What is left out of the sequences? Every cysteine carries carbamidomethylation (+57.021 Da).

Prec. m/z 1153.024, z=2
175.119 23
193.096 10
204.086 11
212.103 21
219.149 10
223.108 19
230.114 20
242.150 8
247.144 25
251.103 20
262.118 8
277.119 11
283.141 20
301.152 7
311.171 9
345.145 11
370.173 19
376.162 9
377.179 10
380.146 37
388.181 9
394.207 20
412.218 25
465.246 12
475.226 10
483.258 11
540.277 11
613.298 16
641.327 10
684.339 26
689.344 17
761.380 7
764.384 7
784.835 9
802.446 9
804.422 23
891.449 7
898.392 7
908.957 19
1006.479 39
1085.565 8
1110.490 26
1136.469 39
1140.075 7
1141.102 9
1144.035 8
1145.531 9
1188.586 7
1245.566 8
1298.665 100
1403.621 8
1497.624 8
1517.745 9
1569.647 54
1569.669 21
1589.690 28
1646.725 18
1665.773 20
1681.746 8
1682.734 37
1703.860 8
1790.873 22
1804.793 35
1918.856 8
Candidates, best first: {"GATASLGTGPMTDHTYGTALGYY": "fairly confident"}
PTMs: none
Elemental formula: C101H149N25O35S
Matched intensity: 22%
Bond coverage: 8 of 22
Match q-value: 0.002
From protein: MAM and LDL-receptor class A domain-containing protein (NEMVEDRAFT_v1g239043, A7RL31)
Precursor neutral mass: 2304.033 Da
Termini: one end was not made by the enzyme
Residues the ladder does not order: G1-T3, G7-T8, P10-D13, H14-G21
Annotated peaks: 212.10 = b3-H2O; 230.11 = b3; 242.15 = int. ALG; 283.14 = b4-H2O; 301.15 = b4; 345.15 = y2; 370.17 = b5-H2O; 388.18 = b5; 483.26 = b6-H2O; 540.28 = b7-H2O; 641.33 = b8-H2O; 1144.04 = precursor-H2O^2; 1145.53 = y10; 1589.69 = y14; 1646.73 = y15; 1804.79 = y17

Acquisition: The sample is from Nematostella vectensis. Proteins were proteolysed with trypsin. Measured on Q Exactive. The peak lists were processed by MaxQuant, which moves fragments of known charge to their 1+ m/z.